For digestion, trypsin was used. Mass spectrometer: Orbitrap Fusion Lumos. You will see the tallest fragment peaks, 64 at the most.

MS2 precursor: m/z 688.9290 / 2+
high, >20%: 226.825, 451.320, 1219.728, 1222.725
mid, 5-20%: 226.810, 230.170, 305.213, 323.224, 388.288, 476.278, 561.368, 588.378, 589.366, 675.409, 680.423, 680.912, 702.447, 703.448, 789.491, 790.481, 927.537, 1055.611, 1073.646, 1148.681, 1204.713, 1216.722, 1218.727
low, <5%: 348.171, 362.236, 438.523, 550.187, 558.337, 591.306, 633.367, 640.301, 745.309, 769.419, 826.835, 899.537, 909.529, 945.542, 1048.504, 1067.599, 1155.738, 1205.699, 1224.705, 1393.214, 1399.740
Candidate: [TMTpro]-GNLISHK[TMTpro]
How sure: firm, 99%
PTMs: a TMTpro tag on the N-terminus and a TMTpro tag on K7
Formula: C49[13C]14H107N13[15N]4O16
Calculated mass: 1375.8433 Da
Precursor mass error: +0.1 ppm
Matched intensity: 22%
Observed mass: 1375.843 Da
Order not shown by the fragments: none
Fragment ions: 305.213 = tag ion, 362.236 = b1, 451.320 = y1, 476.278 = b2, 561.368 = a3, 588.378 = y2, 589.366 = b3, 675.409 = y3, 702.447 = b4